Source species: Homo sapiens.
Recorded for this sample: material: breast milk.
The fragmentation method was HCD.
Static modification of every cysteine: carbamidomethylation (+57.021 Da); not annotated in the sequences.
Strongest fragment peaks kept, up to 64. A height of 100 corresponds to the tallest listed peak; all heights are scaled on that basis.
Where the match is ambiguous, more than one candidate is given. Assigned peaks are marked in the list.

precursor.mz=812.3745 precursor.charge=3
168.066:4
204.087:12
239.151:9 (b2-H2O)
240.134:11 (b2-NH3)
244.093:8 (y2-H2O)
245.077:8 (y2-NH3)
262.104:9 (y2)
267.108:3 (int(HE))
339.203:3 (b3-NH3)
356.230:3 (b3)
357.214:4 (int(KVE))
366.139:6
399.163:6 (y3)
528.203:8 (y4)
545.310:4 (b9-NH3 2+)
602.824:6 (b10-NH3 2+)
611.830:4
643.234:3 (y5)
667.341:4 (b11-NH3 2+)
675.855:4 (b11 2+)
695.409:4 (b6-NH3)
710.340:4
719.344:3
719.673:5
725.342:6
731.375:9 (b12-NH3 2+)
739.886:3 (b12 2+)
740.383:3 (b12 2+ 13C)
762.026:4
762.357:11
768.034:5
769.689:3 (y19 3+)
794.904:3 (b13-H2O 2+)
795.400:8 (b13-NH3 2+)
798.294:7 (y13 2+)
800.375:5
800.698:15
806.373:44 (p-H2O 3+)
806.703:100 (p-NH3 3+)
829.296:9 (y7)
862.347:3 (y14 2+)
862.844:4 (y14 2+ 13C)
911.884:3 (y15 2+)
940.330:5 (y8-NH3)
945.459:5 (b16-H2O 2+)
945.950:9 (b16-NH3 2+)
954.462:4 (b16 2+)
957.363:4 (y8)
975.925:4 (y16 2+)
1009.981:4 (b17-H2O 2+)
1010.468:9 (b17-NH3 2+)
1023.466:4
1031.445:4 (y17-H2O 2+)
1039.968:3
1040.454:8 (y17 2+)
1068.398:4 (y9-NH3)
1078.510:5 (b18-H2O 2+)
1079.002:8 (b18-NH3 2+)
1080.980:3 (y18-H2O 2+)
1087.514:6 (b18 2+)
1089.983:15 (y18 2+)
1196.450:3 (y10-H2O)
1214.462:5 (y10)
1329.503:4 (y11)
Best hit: QKVEKVKHEDQ[Deamidated]QQGEDEHQD
Confidence: probable
Runners-up: QKVEKVKHEDQQ[Deamidated]QGEDEHQD - outside chance
Mods: deamidation on Q11
Calculated monoisotopic mass: 2434.0997 Da
Species: Homo sapiens
Observed mass: 2434.102 Da
Order not shown by the fragments: H8-E9, G14-E15, Q19-D20